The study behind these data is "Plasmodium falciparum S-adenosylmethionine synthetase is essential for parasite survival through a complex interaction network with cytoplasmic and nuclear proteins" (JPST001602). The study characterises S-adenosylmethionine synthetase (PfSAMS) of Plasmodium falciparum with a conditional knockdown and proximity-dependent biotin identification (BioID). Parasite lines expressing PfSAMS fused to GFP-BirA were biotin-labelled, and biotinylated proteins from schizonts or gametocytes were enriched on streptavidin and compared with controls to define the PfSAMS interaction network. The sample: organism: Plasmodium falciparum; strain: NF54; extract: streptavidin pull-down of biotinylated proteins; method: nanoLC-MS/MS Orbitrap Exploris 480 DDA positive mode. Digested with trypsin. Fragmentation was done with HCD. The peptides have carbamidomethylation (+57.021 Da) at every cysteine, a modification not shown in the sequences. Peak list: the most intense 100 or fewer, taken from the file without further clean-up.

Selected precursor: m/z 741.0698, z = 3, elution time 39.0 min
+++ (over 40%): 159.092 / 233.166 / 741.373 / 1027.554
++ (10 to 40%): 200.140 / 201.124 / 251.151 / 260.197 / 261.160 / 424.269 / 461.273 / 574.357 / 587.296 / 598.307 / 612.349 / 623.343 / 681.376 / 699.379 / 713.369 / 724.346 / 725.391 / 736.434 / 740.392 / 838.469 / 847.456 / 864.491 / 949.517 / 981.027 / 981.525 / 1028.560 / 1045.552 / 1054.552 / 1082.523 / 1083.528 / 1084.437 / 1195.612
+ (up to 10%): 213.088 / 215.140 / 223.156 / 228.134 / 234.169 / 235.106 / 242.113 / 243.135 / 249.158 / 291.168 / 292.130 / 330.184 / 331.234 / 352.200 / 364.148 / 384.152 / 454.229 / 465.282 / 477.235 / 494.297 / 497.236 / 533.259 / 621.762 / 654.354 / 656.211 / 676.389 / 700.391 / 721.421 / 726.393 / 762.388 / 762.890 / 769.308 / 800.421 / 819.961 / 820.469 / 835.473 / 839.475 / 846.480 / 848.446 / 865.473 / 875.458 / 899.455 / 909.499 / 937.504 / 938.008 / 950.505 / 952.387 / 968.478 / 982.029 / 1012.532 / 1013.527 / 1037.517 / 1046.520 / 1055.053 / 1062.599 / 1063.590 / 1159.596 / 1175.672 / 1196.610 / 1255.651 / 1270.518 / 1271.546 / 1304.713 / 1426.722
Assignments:
ion	m/z
y2+	260.197
y4+	461.273
y5+	574.357
y6+	721.421
y7+	835.473
y8+	949.517
y9+	1062.599
y10+	1175.672
y11+	1304.713
y17++	937.504
y18++	981.027
y18+++	654.354
y19++	1054.552
b2+	261.160
b10+	1046.520
b11+	1159.596
y9-NH3+	1045.552
b3-H2O+	330.184
b9-H2O+	899.455
b12-NH3+	1255.651
a2+	233.166
internal-SGP	242.113
internal-FSG	292.130
a2+ isotope	234.169
y17++ isotope	938.008
y18++ isotope	981.525
y18++ 2nd isotope	982.029
y19++ isotope	1055.053
Assignment: IFSGPATDKEIINNFISNIK (prob. 99%)
Modified residues: none
Molecular formula: C101H161N25O31
Monoisotopic mass: 2220.1790 Da
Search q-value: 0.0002
Order not shown by the fragments: G4-K9, S17-N18, I19-K20
Probably mixed in: HLTIFSPDGNLYQIEYAIK, 3+, precursor 741.39. Ions: b2+ 251.151, y3+ 331.234, b3+ 352.200, b4+ 465.282, y4+ 494.297, b5+ 612.349, y5+ 623.343, b6+ 699.379, y8+ 1027.554, b10+ 1082.523, b11+ 1195.612, y12+ 1426.722